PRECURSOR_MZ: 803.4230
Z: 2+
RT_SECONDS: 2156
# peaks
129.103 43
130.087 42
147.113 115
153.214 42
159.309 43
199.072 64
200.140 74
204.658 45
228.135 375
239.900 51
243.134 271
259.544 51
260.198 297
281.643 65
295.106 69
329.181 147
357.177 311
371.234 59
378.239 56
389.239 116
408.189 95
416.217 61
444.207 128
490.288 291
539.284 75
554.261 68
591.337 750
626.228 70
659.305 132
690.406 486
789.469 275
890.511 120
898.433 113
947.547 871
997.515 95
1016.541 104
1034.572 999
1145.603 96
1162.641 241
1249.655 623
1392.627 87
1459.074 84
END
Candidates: {"GGLQ[Deamidated]SQSGTVVTTEIK": 0.99}
Mods: deamidation on Q4
Theoretical neutral mass: 1604.8257 Da
Cleavages seen: 13 of 15
Protein match: Transcription factor 12 (TCF12, Q99081)
Residues: 504-519
Protein's organism: Homo sapiens
Stretches of unproven order: G1-L3
Peak identities: {"y1-H2O": 129.103, "y1-NH3": 130.087, "y1": 147.113, "a3": 200.140, "b3": 228.135, "int(LQ[Deamidated])": 243.134, "y2": 260.198, "a4": 329.181, "b4": 357.177, "y3-H2O": 371.234, "y3": 389.239, "a5": 416.217, "b5": 444.207, "y4": 490.288, "b6-H2O": 554.261, "y5": 591.337, "b7": 659.305, "y6": 690.406, "y7": 789.469, "y8": 890.511, "b10-H2O": 898.433, "y9": 947.547, "y10": 1034.572, "y11-NH3": 1145.603, "y11": 1162.641, "y12": 1249.655}

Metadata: The sample was prepared from Homo sapiens. Proteolysis was carried out with trypsin. Fragmentation was carried out by HCD.